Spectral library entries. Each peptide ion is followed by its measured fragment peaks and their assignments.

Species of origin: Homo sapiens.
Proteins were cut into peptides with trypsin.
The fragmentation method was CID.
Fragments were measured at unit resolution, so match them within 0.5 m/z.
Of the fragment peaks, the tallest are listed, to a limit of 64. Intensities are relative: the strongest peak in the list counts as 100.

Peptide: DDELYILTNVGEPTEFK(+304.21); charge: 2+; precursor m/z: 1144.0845
451.3 11 y1
598.4 13 y2
599.3 5 y2+i
727.5 6 y3
749.3 10 b6
750.3 6 b6+i
862.4 8 b7
863.4 7
907.6 4 y5-18
908.5 6 y5-17
924.7 4
925.6 100 y5
926.1 7
926.5 69
927.5 15
945.5 5 b8-18
946.4 7 b8-17
963.5 10 b8
964.5 6 b8+i
1043.6 4
1054.6 15 y6
1055.5 15
1056.1 5
1056.5 4
1059.5 6 b9-18
1060.5 6 b9-17
1060.8 4
1077.7 6
1078.4 5
1111.6 89 y7
1112.6 80
1113.6 12
1113.9 4
1114.5 4
1126.6 5
1127.1 18
1158.6 5 b10-18
1159.5 10 b10-17
1160.5 5 b10-17+i
1176.6 37 b10
1177.6 56
1178.5 9
1210.6 15 y8
1211.7 13 y8+i
1212.7 5
1217.5 4
1233.5 4 b11
1234.5 6
1324.7 12 y9
1325.7 21
1344.6 6 b12-18
1345.7 11 b12-17
1346.6 16
1362.6 18 b12
1363.6 27
1364.6 7
1425.8 16 y10
1426.7 21
1427.8 7
1538.9 11 y11
1539.9 17
1652.9 5
1690.7 5
1837.8 7
Confidence: 0.99

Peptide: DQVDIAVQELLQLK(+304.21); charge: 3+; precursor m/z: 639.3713
244.1 5 b2
337.8 3
338.2 3
343.2 4 b3
346.7 4 y3(2+)
388.3 4
403.2 3 y4(2+)
434.2 2 y1-17
450.4 6
451.3 100 y1
452.3 11 y1+i
458.2 4 b4
524.4 5 y6(2+)
554.2 2 b5-17
556.3 6 b10(2+)
556.9 3
563.4 3
564.4 32 y2
565.2 23
571.3 19 b5
572.3 4 b5+i
579.3 4
582.2 3
583.2 73
583.8 4
588.4 19 y7(2+)
588.9 8
603.4 4
612.3 7
612.8 19 b11(2+)
613.4 7
621.3 24
622.3 4
630.3 3
654.4 4
673.3 6 y9(2+)
673.9 4
676.8 12 b12(2+)
677.3 9
692.4 14 y3
711.4 4
725.4 3
733.4 36 b13(2+)
733.8 28
734.4 5
741.4 20 b7
742.3 7 b7+i
782.4 6
783.4 2
787.5 4
788.0 3
788.5 2
836.9 4 y12(2+)
869.4 4 b8
895.5 5
896.5 2
998.5 5 b9
1111.6 10 b10
1112.5 4 b10+i
1123.7 3
1224.7 5 b11
1225.7 2 b11+i
1352.7 6 b12
1353.7 3 b12+i
Confidence: 0.99

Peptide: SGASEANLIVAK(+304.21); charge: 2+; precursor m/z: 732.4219
321.2 4
376.3 3
404.3 10 a5
412.2 6
451.0 2
451.3 50 y1
452.2 4 y1+i
452.5 2
485.2 3 b6-18
500.3 13
521.3 3
522.4 81 y2
523.3 7 y2+i
550.4 3
582.2 3
600.3 4 b7-17
617.3 4 b7
619.4 8
620.4 3
621.1 3
621.4 100 y3
622.5 11 y3+i
624.8 2
685.4 2
688.4 2
695.3 6
696.5 4
700.4 14
700.9 6
702.3 3 a8
704.4 4
710.9 2
711.4 3
712.3 11 b8-18
712.9 4
713.3 21 b8-17
714.4 35
715.4 5
723.3 10 p-18(2+)
723.9 10
808.4 7
809.3 2
825.4 14 b9-18
826.3 21 b9-17
827.3 3 b9-17+i
843.5 41 b9
844.3 9 b9+i
847.6 8 y5
883.6 2
907.4 3
924.5 9 b10-18
925.4 13 b10-17
926.4 3 b10-17+i
942.5 35 b10
943.4 6 b10+i
961.6 8 y6
962.5 3 y6+i
995.5 6 b11-18
996.5 7 b11-17
1013.6 27 b11
1014.5 5 b11+i
1032.6 5 y7
1307.7 3
1308.6 4
Confidence: 0.99

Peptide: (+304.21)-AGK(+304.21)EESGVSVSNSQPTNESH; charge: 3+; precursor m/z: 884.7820
442.2 6
497.7 7 b4(2+)
529.2 6
562.3 11 b5(2+)
634.3 9 b7(2+)
634.9 7
666.3 11 y6-18
667.2 8
669.9 10
670.4 5
683.9 31 b8(2+)
684.4 100 y6
685.4 29 y6+i
718.4 8
719.0 8
727.3 18 b9(2+)
728.0 17
767.9 13
768.4 15
768.9 7
777.0 16 b10(2+)
777.5 16
795.4 8 y7-17
804.6 5
820.5 12 b11(2+)
820.9 7
873.3 35
877.5 6 b12(2+)
899.3 6 y8
912.5 5
921.0 11
921.4 12 b13(2+)
929.5 8
930.0 10
971.5 6
976.0 21 b14-18(2+)
976.5 28
977.0 20
977.5 5
985.0 54
985.5 80 b14(2+)
986.0 28
986.5 7
1084.5 8 b16(2+)
1100.5 13 y10
1101.5 10 y10+i
1141.1 5 b17(2+)
1141.7 11
1142.2 6
1197.6 6
1205.6 15 b18(2+)
1206.2 28
1206.6 7
1212.6 8
1240.6 15
1241.1 17
1241.6 8
1249.1 25 b19(2+)
1249.6 45
1250.0 37
1250.7 20
1286.5 11 y12
1287.6 9 y12+i
1366.8 6 b8
Confidence: 0.99